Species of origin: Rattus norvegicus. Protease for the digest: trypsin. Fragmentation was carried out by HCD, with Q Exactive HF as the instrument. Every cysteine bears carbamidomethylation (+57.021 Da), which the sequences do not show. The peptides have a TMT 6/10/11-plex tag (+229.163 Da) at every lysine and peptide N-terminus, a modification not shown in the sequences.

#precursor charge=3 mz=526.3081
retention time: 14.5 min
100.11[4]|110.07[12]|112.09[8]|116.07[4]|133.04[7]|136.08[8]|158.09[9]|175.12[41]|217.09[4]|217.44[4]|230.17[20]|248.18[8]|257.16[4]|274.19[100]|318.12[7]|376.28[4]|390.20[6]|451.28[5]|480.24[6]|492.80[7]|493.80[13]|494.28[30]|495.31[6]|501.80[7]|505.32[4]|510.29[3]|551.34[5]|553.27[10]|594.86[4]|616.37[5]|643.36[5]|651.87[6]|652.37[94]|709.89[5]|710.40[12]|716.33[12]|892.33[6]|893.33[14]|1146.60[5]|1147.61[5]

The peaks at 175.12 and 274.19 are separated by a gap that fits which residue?
The gap comes to 99.07. The residue that fits is valine (V), residue mass 99.07.

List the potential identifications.
KQGETVSDVR (99%)

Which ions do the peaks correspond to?
Imm-R-NH3	112.09
y1-NH3	158.09
y1	175.12
cleaved tag	230.17
y2-NH3	257.16
y2	274.19
b4(2+)	451.28
b5-H2O(2+)	492.80
b5(2+)	501.80
b6(2+)	551.34
b7(2+)	594.86
b8-H2O(2+)	643.36
b8(2+)	652.37

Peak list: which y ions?
y1 and y2.